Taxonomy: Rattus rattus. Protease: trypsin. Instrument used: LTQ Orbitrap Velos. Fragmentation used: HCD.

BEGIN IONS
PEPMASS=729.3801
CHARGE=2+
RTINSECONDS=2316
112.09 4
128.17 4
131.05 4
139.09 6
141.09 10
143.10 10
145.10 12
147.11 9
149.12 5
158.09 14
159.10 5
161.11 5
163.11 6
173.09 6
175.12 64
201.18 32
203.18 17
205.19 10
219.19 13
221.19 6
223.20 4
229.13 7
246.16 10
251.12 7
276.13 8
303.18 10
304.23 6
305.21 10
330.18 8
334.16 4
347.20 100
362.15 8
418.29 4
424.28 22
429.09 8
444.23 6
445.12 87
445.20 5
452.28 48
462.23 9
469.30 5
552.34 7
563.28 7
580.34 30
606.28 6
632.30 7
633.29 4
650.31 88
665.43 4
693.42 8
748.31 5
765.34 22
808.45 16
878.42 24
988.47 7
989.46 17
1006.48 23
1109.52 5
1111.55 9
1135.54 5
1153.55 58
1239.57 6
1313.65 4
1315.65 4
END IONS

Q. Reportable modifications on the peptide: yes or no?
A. Yes, this peptide has an iTRAQ 8-plex tag on the N-terminus.

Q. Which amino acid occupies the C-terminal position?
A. R = arginine.

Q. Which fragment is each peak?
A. 112.09 is imm(R-NH3), 158.09 is y1-NH3, 173.09 is TA internal, 175.12 is y1, 229.13 is y2-NH3, 246.16 is y2, 305.21 is whole tag, 330.18 is y3-NH3, 347.20 is y3, 424.28 is a1, 444.23 is y4-H2O, 445.20 is y4-NH3, 452.28 is b1, 462.23 is y4, 552.34 is a2, 563.28 is y5, 580.34 is b2, 632.30 is y6-H2O, 633.29 is y6-NH3, 650.31 is y6, 665.43 is a3, 693.42 is b3, 748.31 is y7-NH3, 765.34 is y7, 808.45 is b4, 878.42 is y8, 988.47 is y9-H2O, 989.46 is y9-NH3, 1006.48 is y9, 1111.55 is b7

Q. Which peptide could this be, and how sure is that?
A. (+304.21)-FQLDSTDTAR (prob. 99%)